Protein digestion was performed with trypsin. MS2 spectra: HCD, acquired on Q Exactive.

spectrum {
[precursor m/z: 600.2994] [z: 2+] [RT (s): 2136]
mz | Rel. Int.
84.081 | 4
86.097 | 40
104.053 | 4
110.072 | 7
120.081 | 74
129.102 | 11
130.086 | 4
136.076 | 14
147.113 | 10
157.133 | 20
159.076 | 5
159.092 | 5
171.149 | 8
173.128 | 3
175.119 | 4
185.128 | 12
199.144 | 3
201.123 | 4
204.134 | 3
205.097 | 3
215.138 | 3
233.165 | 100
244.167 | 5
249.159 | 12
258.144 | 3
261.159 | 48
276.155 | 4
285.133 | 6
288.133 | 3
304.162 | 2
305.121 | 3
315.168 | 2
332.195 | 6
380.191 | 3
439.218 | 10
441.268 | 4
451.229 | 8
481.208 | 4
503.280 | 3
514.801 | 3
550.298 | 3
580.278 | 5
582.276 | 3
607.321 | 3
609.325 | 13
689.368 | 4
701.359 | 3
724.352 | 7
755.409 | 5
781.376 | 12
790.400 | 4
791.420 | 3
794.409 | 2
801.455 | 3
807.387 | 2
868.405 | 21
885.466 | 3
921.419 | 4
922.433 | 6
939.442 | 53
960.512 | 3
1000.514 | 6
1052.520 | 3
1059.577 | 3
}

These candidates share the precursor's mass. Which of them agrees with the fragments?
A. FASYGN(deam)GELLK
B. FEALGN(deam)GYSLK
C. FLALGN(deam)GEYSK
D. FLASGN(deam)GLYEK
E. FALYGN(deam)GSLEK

Candidate D. Compare the matched b and y ions: 2 for A, 2 for B, 6 for C, 11 for D and 5 for E.

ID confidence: secure, 99%
Fragment assignments: y1 +K (147.113), y2 +E (276.155), y3 +Y (439.218), y5 +GL (609.325), y6 +N(deam) (724.352), y7 +G (781.376), y8 +S (868.405), y9 +A (939.442), y10 +L (1052.520), b2 +FL (261.159), b3 +A (332.195), y1-H2O (129.102), y1-NH3 (130.086), y2-H2O (258.144), a2 (233.165), LA-CO internal (157.133), AS internal (159.076), LA internal (185.128), immonium K-NH3 (84.081), immonium L/I (86.097), immonium F (120.081), immonium Y (136.076)